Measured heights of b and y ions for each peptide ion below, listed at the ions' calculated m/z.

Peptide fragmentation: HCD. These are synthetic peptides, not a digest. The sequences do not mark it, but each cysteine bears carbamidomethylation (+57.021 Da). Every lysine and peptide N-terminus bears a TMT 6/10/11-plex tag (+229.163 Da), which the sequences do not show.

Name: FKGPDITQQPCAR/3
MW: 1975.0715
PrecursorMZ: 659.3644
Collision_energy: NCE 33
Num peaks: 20
175.12 8 y1
246.16 2 y2
367.75 6 b2^2
377.24 5 b1
396.26 6 b3^2
502.30 100 b5^2
503.24 13 y4
558.84 12 b6^2
609.37 11 b7^2
631.30 6 y5
673.40 12 b8^2
737.43 21 b9^2
759.36 5 y6
800.43 7 y12^2
860.40 6 y7
865.97 2 b11^2
901.49 4 b12^2
973.49 23 y8
1003.60 1 b5
1242.59 2 y11

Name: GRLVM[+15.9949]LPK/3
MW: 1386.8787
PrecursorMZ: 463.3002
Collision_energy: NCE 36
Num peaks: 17
222.15 13 b2^2
237.17 25 y2^2
278.69 4 b3^2
293.71 1 y3^2
328.23 5 b4^2
376.28 19 y1
401.74 6 b5^2
443.29 1 b2
458.29 15 b6^2
473.33 100 y2
506.81 1 b7^2
556.38 1 b3
586.41 11 y3
655.45 2 b4
733.45 2 y4
802.48 1 b5
915.56 1 b6

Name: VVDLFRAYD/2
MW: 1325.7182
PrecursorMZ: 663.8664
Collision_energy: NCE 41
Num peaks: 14
297.11 8 y2
329.24 30 b1
428.31 12 b2
480.30 22 b6^2
515.82 5 b7^2
524.25 6 y4
543.33 100 b3
597.35 4 b8^2
656.42 59 b4
671.31 7 y5
784.40 68 y6
803.49 20 b5
899.43 10 y7
998.49 20 y8